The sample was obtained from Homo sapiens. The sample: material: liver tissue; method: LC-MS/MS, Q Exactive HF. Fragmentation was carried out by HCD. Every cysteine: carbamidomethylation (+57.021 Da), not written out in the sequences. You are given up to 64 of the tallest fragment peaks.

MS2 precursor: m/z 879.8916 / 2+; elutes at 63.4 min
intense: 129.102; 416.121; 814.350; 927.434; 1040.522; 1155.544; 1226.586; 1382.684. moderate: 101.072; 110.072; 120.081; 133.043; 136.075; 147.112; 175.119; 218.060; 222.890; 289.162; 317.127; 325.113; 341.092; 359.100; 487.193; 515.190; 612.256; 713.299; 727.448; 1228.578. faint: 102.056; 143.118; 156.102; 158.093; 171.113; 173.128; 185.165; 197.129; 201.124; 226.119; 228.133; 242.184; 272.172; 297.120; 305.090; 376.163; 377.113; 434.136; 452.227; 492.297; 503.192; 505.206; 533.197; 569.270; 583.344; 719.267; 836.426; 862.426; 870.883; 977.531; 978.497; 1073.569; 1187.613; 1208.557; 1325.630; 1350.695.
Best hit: ESCGVADLITTCYGGR [99%]
Monoisotopic mass: 1757.7713 Da
Precursor error: -1.5 ppm
Neutral mass: 1757.769 Da
Order not shown by the fragments: E1-C3
Fragment matches: 102.056 [a1], 133.043 [Imm-C(cam)], 136.075 [Imm-Y], 143.118 [int(VA-CO)], 158.093 [y1-NH3], 171.113 [int(VA)], 175.119 [y1], 218.060 [int(CG)], 228.133 [int(GVA)], 289.162 [y3], 305.090 [int(SCG)], 317.127 [int(CGV)], 359.100 [b3-H2O], 377.113 [b3], 416.121 [b4-H2O], 434.136 [b4], 452.227 [y4], 505.206 [a5], 515.190 [b5-H2O], 533.197 [b5], 569.270 [y10-H2O(2+)], 612.256 [y5], 713.299 [y6], 719.267 [b7], 814.350 [y7], 870.883 [parent-H2O(2+)], 927.434 [y8], 1040.522 [y9], 1155.544 [y10], 1226.586 [y11], 1382.684 [y13]